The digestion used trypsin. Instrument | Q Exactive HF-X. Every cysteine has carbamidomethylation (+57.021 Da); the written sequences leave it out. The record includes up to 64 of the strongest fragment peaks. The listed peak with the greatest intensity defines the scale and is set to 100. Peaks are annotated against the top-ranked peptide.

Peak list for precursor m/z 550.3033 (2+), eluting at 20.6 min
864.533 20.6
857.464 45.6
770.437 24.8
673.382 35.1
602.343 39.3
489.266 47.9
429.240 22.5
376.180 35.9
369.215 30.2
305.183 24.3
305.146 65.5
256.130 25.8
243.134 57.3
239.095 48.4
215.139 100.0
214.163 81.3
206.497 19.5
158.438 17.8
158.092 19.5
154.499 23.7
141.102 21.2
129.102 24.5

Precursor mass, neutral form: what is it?
Evaluating 2 × (m/z − 1.00728) gives 1098.592 Da.

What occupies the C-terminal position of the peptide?
The residue is lysine (K).

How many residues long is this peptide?
10 residues.

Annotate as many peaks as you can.
376.180  y3
489.266  y4
602.343  y5
673.382  y6
770.437  y7
857.464  y8
429.240  y8²⁺
243.134  b2
129.102  y1-H2O
215.139  a2
256.130  internal-SPA

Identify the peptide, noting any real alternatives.
LESPALINDK
Conf.: 99%

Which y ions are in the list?
y3, y4, y5, y6, y7 and y8.

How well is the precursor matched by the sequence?
The error is 0.0 ppm, given a calculated m/z of 550.3033.

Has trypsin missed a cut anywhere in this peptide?
None.